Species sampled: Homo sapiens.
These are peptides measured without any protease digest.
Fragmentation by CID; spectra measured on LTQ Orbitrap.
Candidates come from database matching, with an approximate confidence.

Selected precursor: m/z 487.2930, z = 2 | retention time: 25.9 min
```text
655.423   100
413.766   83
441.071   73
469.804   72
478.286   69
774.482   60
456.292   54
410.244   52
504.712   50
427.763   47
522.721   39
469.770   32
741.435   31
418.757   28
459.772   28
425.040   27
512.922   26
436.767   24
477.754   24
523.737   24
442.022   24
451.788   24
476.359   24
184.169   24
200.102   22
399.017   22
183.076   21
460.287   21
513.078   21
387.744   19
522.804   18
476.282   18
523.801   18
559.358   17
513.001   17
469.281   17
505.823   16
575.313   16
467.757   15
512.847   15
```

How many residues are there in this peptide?
Peptide length = 9 residues.

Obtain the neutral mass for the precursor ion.
Evaluating 2 × (m/z − 1.00728) gives 972.571 Da.

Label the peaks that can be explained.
[(478.286, "precursor-18^2+"), (774.482, "y7"), (427.763, "b8^2+"), (741.435, "b7"), (418.757, "b8-18^2+"), (200.102, "b2"), (183.076, "b2-17"), (387.744, "y7^2+"), (559.358, "y5")]

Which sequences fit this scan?
* AQSKRGILT 0.95

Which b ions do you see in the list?
b2, b7 and b8.

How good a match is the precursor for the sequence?
The expected m/z is 487.2931, making the error -0.2 ppm.

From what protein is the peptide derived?
Actin, cytoplasmic 2 (ACTG1, P63261), residues 58 to 66 (other genes whose proteins hold it: 9).